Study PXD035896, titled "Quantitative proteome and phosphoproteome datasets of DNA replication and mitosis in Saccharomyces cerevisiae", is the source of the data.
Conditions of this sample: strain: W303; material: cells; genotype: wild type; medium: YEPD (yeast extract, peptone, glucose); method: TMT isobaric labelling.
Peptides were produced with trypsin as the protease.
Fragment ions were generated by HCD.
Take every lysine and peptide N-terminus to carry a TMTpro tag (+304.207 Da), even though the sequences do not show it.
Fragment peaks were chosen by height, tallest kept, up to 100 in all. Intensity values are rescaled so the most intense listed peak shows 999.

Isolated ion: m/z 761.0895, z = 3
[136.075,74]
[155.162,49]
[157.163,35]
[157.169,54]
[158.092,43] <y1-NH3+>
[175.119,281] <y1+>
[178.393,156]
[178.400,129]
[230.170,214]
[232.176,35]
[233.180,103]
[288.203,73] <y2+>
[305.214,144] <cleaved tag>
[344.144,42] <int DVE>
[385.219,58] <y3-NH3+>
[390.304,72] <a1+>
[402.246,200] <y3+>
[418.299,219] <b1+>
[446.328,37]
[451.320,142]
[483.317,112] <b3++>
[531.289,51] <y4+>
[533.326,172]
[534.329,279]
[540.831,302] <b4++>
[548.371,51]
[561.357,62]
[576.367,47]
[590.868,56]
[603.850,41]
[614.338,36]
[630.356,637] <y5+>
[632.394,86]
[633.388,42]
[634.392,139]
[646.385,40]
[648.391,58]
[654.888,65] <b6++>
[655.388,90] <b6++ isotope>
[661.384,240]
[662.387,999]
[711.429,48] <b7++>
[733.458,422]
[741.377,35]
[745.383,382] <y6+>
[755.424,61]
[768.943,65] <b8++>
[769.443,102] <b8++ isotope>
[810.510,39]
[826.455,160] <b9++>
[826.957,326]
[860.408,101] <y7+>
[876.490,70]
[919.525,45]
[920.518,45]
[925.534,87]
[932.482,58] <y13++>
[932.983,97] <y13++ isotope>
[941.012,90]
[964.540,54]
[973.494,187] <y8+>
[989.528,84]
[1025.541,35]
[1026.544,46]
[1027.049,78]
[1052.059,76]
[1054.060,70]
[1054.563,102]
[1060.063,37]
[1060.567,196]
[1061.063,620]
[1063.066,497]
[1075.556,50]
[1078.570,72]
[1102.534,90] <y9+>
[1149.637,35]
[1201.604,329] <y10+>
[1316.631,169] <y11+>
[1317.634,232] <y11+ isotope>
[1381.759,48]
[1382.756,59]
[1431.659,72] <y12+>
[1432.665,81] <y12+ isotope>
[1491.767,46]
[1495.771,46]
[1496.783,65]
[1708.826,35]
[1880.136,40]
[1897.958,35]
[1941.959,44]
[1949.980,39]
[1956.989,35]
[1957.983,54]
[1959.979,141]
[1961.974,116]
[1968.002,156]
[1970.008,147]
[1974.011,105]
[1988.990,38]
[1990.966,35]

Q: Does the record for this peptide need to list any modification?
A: No, there is none to report.

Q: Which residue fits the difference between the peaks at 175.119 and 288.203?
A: The residue matching the gap of 113.084 is leucine or isoleucine (L/I), residue mass 113.084.

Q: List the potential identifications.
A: LKDDVELDDVENLR, probability 0.99

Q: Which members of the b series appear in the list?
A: b1, b3, b4, b6, b7, b8 and b9.

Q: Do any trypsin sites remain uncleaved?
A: 1 skipped, after K2.

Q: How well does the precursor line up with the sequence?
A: The calculated value is m/z 761.0892, and the resulting error is +0.4 ppm.